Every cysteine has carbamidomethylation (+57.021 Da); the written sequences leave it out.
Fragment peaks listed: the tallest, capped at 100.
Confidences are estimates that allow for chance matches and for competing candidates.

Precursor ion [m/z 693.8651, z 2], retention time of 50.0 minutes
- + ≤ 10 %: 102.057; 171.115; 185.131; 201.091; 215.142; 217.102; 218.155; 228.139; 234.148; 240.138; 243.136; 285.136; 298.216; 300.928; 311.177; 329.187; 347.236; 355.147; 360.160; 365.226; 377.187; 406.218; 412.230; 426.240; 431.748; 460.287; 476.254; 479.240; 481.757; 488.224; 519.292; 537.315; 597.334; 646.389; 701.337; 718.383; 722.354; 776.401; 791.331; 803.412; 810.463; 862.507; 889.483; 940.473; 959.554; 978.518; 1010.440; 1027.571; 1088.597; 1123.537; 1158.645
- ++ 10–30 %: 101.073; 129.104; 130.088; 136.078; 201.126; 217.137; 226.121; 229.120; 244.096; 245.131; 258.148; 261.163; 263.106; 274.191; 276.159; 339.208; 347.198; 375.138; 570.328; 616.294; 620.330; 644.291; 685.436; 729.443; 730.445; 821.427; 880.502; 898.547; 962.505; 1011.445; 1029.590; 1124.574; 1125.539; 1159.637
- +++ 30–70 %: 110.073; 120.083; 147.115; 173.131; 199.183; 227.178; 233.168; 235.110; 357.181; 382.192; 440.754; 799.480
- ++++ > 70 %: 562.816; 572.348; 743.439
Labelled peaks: y1 +K at 147.115 | y2 +E at 276.159 | y3 +A at 347.198 | y4 +L at 460.287 | y6 +SV at 646.389 | y7 +P at 743.439 | y8 +H at 880.502 | y8++ at 440.754 | y9 +F at 1027.571 | y10++ +P at 562.816 | y11++ +D at 620.330 | b2 +FD at 263.106 | b3 +P at 360.160 | b5 +FH at 644.291 | y1-H2O at 129.104 | y1-NH3 at 130.088 | y2-H2O at 258.148 | y3-H2O at 329.187 | y8-H2O++ at 431.748 | a2 at 235.110 | a5 at 616.294 | int PFH at 382.192 | int PSVLAE at 597.334 | imm(E) at 102.057 | imm(H) at 110.073 | imm(F) at 120.083
Assignment: FDPFHPSVLAEK
Confidence: 99%
Modifications: none; Theoretical neutral mass: 1385.6980 Da; Mass error: +12.8 ppm; Intensity explained: 40%; Protein: Protein DltD (dltD, A0AAW8RDK0); Location: 76-87; Neutral mass: 1385.716 Da
Looks chimeric with: IDQMVNIPQLSK, 2+, precursor 693.39. Ions: b2 at 229.120 | y2 at 234.148 | y3 at 347.236 | b3 at 357.181 | b4 at 488.224 | y5 at 572.348 | y6 at 685.436 | b6 at 701.337 | y7 at 799.480 | y8 at 898.547 | y9 at 1029.590

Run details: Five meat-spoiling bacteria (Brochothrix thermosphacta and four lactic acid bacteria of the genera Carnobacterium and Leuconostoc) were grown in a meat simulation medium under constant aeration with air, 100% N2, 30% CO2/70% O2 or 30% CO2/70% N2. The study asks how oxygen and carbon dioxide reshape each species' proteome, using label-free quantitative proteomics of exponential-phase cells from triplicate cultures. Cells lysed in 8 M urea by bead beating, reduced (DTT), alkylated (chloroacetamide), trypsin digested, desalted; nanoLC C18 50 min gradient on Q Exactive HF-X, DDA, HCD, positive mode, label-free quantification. The digest was prepared with trypsin. Setup: Q Exactive HF-X, HCD.